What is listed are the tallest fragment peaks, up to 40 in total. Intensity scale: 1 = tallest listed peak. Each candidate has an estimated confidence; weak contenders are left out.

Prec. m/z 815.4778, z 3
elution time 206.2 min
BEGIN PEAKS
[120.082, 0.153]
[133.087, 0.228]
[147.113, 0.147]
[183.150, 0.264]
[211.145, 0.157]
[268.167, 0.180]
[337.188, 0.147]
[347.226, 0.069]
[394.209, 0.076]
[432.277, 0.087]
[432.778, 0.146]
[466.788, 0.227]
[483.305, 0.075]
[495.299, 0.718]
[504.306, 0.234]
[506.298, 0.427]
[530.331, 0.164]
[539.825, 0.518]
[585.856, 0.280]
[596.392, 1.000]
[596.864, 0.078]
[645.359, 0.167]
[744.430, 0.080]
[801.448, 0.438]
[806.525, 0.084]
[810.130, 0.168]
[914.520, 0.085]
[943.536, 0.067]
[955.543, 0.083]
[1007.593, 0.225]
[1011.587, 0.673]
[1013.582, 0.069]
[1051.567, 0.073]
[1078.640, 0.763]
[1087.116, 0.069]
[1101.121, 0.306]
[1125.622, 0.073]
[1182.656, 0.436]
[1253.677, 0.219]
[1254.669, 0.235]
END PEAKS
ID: RINVLPLGSGAIAGNPLGVDRELL
Est. probability: 99%
Competing matches: n/a
Modifications: none | Precursor mass error: +8.4 ppm | Matched intensity: 78% | Cleavages seen: 16 of 23 | Source protein: Argininosuccinate lyase (ASL, P04424) | Species: Homo sapiens | Precursor neutral mass: 2443.412 Da | Residues whose order the peaks leave open: R1-V4, S9-G10, R21-L24
Assignments:
  183.150 int. LP-CO
  211.145 int. LP
  268.167 int. PLG
  347.226 b6^2
  432.277 b8^2
  466.788 b9-H2O^2
  483.305 b4
  495.299 b10-H2O^2
  504.306 b10^2
  506.298 y9^2
  530.331 y4
  539.825 b11^2
  596.392 b5
  645.359 y5
  744.430 y6
  801.448 y7
  806.525 b7
  914.520 y8
  1007.593 b10
  1011.587 y9
  1078.640 b11
  1125.622 y10
  1182.656 y11
  1253.677 y12
  1254.669 y12 isotope

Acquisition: The sample derives from Homo sapiens. The sample: method: Q Exactive, LC-MS/MS. Note that fragmentation was by HCD.